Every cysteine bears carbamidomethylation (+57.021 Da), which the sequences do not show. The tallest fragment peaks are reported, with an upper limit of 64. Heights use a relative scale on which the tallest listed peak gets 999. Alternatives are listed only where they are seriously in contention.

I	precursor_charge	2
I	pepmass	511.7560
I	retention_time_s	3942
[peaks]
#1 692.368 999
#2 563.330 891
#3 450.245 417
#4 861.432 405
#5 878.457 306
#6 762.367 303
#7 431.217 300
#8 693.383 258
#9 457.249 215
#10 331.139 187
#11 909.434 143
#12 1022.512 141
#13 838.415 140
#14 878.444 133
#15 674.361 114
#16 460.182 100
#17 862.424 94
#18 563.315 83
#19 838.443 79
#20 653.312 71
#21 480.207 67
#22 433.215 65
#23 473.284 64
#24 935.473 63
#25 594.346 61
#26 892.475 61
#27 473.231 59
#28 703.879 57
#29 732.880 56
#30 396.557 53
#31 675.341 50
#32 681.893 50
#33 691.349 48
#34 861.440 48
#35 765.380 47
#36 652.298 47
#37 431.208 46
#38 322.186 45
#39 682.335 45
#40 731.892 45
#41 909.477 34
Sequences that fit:
* SGWELQFR: 99%
Mods: none
Backbone bonds with an ion: 6 of 7
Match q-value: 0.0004
Neutral mass: 1021.497 Da
Explained peaks: y2 (322.186); y3 (450.245); y4 (563.330); y5 (692.368); y6 (878.457); y7 (935.473); b3 (331.139); b4 (460.182); y3-17 (433.215); y5-18 (674.361); y5-17 (675.341); y6-17 (861.432); y6-17(2+) (431.217)

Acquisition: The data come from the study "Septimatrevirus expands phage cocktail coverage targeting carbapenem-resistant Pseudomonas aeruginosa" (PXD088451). The enzyme used for digestion was trypsin. Which instrument? timsTOF HT.